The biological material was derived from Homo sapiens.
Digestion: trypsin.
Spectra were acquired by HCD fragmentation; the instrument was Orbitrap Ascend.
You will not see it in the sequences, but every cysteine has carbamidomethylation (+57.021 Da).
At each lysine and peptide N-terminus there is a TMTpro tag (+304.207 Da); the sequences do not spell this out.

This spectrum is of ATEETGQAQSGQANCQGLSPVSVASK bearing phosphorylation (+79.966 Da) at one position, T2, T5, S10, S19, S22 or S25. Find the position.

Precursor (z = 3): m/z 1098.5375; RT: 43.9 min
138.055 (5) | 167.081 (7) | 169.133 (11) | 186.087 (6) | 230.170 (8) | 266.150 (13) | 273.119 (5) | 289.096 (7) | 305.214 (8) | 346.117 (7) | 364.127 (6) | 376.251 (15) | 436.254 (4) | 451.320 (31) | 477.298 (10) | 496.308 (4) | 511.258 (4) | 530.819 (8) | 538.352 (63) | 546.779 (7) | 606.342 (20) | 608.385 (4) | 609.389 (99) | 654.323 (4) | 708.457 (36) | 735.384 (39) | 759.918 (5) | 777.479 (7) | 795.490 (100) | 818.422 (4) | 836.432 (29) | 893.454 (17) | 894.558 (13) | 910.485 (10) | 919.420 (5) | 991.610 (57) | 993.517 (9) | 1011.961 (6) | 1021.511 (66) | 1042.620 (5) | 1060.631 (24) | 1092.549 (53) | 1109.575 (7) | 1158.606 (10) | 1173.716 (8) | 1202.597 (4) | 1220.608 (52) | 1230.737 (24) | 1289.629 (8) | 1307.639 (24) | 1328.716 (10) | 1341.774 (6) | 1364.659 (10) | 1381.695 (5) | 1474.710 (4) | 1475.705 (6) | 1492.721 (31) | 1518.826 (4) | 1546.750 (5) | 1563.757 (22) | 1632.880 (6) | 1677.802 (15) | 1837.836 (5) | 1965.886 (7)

The residue carrying it is S19: ATEETGQAQSGQANCQGLS[Phospho]PVSVASK. A modification at S19 accounts for y5 at 795.490, y6 at 894.558 and y7 at 991.610, whereas one at S22 does not. The modification must be on S19, not on S25, to fit y2 at 538.352, y3 at 609.389 and y5 at 795.490. b10 at 1307.639, b12 at 1492.721 and b13 at 1563.757 can be explained by S19 but not by S10.

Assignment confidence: 99%
Fragment matches:
795.49: y5
609.39: y3
1021.51: b7
538.35: y2
991.61: y7
1092.55: b8
1220.61: b9
735.38: b4
708.46: y4
1492.72: b12
451.32: y1
836.43: b5
1230.74: y10-H3PO4
1060.63: y8-H3PO4
1307.64: b10
1563.76: b13
606.34: b3
893.45: b6
376.25: b1
1677.80: b14
894.56: y6
1158.61: y8
477.30: b2
1328.72: y10
1364.66: b11
993.52: a7
530.82: y8-H3PO4^2
1173.72: y9-H3PO4
305.21: whole tag
1289.63: b10-H2O
346.12: ANC internal
1965.89: b16
777.48: y5-H2O
289.10: CQ internal
186.09: GQ internal
1475.71: b12-NH3
364.13: S[Phospho]PV internal
1632.88: y13-H3PO4
273.12: QSG internal
759.92: y12-H3PO4^2
1837.84: b15
818.42: b5-H2O
496.31: y7^2
1518.83: y12-H3PO4
1474.71: b12-H2O
1202.60: b9-H2O